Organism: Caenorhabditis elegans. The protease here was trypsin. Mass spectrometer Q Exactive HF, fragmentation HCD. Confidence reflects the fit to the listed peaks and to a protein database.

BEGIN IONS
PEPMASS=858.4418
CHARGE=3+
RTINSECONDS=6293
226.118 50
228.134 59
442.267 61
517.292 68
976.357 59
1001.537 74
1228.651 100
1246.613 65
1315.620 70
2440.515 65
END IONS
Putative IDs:
#1 LEKAPQETYADVGGLDQQIQEIK (toss-up)
Observed mass: 2572.304 Da
Peak annotations:
517.292 → y4
1001.537 → y8
1228.651 → y11
442.267 → b4
1246.613 → b11
226.118 → internal-PQ
228.134 → internal-GGL